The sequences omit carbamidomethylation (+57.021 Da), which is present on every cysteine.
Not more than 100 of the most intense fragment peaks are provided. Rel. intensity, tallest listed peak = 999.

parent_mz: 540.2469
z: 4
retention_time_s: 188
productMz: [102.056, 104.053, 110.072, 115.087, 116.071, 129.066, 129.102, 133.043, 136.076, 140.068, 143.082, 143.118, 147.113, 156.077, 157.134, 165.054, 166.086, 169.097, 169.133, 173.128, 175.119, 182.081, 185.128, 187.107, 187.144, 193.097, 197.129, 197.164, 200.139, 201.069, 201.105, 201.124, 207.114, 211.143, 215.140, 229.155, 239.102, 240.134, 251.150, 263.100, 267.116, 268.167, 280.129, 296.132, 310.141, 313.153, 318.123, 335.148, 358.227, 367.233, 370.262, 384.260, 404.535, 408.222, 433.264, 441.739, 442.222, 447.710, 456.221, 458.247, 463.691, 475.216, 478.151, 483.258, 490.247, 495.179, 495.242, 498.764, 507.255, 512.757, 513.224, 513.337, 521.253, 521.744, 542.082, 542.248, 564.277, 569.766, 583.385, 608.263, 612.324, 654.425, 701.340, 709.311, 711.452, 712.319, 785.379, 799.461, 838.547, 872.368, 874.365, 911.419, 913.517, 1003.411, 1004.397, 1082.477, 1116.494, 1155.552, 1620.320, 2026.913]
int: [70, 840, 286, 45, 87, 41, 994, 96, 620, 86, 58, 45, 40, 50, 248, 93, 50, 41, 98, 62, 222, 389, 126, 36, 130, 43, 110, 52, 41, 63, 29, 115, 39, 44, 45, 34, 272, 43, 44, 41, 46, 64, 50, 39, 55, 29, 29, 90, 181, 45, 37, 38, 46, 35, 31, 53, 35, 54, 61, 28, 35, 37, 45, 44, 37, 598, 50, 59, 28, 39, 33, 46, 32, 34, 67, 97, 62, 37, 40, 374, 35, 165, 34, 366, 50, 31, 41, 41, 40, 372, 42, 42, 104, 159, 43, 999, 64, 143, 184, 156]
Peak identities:
175.12	y1 +R
335.15	y2 +C
495.18	y3 +C
608.26	y4 +L
709.31	y5 +T
872.37	y6 +Y
1003.41	y7 +M
1116.49	y8 +L
2026.91	y16
1155.55	b10
318.12	y2-NH3
478.15	y3-NH3
513.22	b9-NH3^2
569.77	b10-NH3^2
104.05	immonium M
110.07	immonium H
133.04	immonium C(cam)
136.08	immonium Y
Rank 1: MNGTCRKGHLMYTLCCR [confident]
Elemental formula: C86H144N30O25S5 | Calculated mass: 2156.9522 Da | Error: +2.9 ppm | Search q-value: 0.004 | Measured neutral mass: 2156.958 Da | Stretches of unproven order: N2-H9

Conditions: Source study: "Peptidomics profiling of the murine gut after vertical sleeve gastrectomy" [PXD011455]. This sample is of Mus musculus origin. Recorded for this sample: extract: 80% acetonitrile supernatant, HLB solid phase extraction, reduced and alkylated peptides. Keep in mind that nobody digested this sample with a protease before measuring it. MS/MS acquired on Q Exactive.